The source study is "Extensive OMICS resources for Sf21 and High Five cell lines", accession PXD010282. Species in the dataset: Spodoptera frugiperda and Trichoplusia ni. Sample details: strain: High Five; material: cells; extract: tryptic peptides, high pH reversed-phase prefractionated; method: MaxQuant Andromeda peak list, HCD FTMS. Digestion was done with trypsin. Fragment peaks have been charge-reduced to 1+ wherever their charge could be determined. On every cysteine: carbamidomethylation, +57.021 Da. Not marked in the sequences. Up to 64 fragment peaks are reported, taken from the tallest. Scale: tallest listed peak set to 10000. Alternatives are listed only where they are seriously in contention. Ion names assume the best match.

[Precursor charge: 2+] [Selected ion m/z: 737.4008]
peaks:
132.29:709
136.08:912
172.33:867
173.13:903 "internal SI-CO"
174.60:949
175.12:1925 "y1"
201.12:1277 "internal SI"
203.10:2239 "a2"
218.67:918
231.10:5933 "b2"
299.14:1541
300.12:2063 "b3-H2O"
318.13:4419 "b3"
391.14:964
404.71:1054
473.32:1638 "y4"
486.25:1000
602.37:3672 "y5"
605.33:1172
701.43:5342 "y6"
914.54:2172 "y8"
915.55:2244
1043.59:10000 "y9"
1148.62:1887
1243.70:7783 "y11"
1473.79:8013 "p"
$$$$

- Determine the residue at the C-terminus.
  Arginine, written R.

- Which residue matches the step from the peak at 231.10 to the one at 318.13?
  A residue mass of 87.03, that of serine (S), matches the observed gap of 87.03.

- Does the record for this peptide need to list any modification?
  No reportable modification.

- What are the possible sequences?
    TESIENVVEGLKR (prob. 0.99)

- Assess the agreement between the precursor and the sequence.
  The theoretical value, m/z 737.3990, yields a relative error of +2.4 ppm.